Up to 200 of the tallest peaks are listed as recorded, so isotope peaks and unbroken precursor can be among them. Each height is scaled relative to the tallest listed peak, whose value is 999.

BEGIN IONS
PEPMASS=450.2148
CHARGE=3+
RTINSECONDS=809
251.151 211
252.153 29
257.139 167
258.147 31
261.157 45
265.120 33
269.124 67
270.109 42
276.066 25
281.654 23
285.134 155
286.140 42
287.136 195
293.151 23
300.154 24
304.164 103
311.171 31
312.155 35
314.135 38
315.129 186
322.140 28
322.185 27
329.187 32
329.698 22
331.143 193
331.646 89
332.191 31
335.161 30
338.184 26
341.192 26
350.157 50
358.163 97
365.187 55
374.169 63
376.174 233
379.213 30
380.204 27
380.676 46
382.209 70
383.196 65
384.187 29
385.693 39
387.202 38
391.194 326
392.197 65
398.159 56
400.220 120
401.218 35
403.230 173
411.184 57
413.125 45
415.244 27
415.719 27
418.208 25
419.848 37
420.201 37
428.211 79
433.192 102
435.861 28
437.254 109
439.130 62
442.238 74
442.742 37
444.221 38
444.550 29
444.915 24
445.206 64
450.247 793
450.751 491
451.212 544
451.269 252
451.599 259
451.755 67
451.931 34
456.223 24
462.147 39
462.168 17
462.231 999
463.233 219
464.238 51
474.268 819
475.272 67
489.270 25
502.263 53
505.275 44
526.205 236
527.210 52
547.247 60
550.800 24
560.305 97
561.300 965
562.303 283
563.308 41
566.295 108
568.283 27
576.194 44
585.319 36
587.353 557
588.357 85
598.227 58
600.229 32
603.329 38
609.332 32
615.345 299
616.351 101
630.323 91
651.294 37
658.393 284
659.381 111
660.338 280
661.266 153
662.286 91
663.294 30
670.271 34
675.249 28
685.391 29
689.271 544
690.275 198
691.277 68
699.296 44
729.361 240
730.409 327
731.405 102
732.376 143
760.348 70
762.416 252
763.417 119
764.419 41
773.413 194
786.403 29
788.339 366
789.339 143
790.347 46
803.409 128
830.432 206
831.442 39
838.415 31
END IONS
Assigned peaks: 304.164 (y2); 391.194 (y3); 462.231 (y4); 561.300 (y5); 251.151 (b2); 411.184 (b3); 526.205 (b4); 689.271 (b5); 788.339 (b6); 287.136 (y2-NH3); 374.169 (y3-NH3); 444.221 (y4-H2O); 445.206 (y4-NH3); 760.348 (a6); 258.147 (int(VAS)); 413.125 (int(HC[+57.0215]D)); 439.130 (int(C[+57.0215]DY)); 252.153 (b2 13C); 392.197 (y3 13C); 463.233 (y4 13C); 464.238 (y4 13C2); 527.210 (b4 13C); 562.303 (y5 13C); 563.308 (y5 13C2); 690.275 (b5 13C); 691.277 (b5 13C2); 789.339 (b6 13C); 790.347 (b6 13C2)
Sequences that fit:
1. LHC[+57.0215]DYVVASER [0.99]
Molecular formula: C57H89N17O19S
Calculated mass: 1347.6241 Da
Error: -1.2 ppm
Matched intensity: 33%
Cleavages seen: 8 of 10
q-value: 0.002
Protein match: Enoyl-CoA hydratase/isomerase family protein (MXAN_7157, Q1CWF3)
Location: 112-122
Protein's organism: Myxococcus xanthus
Order not fixed by the main ion series: L1-H2, E10-R11

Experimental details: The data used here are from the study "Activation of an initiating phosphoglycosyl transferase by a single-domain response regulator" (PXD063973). Taxon: Myxococcus xanthus DK 1622. Conditions of this sample: strain: DK1622 background; material: cells. Protease: trypsin. The measurements used Orbitrap Exploris 480 as the mass spectrometer and HCD for fragmentation.